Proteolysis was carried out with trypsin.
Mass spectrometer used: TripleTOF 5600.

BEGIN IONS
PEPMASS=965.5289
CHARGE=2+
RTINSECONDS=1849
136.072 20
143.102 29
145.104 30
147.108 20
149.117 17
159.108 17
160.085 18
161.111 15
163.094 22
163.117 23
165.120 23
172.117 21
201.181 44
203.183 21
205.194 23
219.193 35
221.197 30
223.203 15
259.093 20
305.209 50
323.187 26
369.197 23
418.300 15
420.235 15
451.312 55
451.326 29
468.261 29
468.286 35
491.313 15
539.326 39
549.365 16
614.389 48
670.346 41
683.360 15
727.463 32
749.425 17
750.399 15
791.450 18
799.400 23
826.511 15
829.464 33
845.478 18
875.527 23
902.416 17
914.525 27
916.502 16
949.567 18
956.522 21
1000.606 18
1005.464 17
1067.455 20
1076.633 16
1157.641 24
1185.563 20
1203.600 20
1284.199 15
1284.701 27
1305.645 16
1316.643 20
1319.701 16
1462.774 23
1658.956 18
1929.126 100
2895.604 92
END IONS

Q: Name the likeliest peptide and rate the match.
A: [iTRAQ8plex]-YAMEMSSVIYK[iTRAQ8plex]
Conf.: almost certain

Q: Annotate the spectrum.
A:
ion	m/z
y1	451.312
y2	614.389
b3	670.346
y3	727.463
b4	799.400
precursor-H2O^2	956.522
y6	1000.606
b8-H2O	1185.563
b9	1316.643
y10	1462.774

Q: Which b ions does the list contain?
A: b3, b4 and b9.

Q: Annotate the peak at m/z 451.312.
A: m/z 451.312 represents y1, namely the last residue (K), charge 1+.